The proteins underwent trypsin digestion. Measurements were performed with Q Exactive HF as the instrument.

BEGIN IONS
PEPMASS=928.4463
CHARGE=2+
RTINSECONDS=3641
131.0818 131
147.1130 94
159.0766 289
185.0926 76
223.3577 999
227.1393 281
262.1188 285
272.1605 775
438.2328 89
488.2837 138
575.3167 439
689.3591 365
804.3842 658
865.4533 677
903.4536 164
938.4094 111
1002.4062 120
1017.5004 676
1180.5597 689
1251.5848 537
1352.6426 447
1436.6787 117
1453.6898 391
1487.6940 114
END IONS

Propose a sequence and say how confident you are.
SALMTTAYNVDNSGGNIK [99%]

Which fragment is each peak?
a2 131.08
y1 147.11
b2 159.08
b3 272.16
y5 488.28
y6 575.32
y7 689.36
y8 804.38
y9 903.45
y10 1017.50
y11 1180.56
y13 1352.64
y14-NH3 1436.68
y14 1453.69

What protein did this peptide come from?
Subtilisin-like protease (KK1_027735, A0A151S6P4), residues 565 to 582.

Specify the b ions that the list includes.
b2 and b3.

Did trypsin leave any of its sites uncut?
Zero missed sites.